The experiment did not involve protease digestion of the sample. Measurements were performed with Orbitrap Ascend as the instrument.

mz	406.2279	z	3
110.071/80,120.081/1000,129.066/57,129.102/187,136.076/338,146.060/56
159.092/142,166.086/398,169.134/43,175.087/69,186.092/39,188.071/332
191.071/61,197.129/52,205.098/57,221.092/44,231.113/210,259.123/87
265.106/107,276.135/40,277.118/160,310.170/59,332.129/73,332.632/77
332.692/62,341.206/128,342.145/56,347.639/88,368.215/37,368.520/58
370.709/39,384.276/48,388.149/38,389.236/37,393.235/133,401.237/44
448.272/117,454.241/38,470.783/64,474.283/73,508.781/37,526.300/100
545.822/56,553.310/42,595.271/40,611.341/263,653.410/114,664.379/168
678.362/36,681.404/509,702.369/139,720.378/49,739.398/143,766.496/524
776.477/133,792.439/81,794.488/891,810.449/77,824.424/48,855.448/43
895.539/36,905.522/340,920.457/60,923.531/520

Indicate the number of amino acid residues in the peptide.
10 residues long.

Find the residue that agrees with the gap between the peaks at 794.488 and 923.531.
The spacing comes out at 129.043. That corresponds to glutamate (E), residue mass 129.043.

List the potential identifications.
KVRPAELEQF 0.99

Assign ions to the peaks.
120.08 = imm F, 794.49 = b7, 766.50 = a7, 923.53 = b8, 681.40 = b6, 166.09 = y1, 905.52 = b8-H2O, 664.38 = b6-NH3, 277.12 = y2-NH3, 776.48 = b7-H2O, 341.21 = b6 2+, 653.41 = a6, 526.30 = b9 2+, 332.69 = b6-NH3 2+, 384.28 = b3, 276.14 = y2-H2O, 454.24 = int. RPAE, 389.24 = b7-NH3 2+, 895.54 = a8

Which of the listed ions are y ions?
y1.

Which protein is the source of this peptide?
Band 4.1-like protein 2 (EPB41L2, O43491), residues 458 to 467.

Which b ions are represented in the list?
b3, b6, b7, b8 and b9.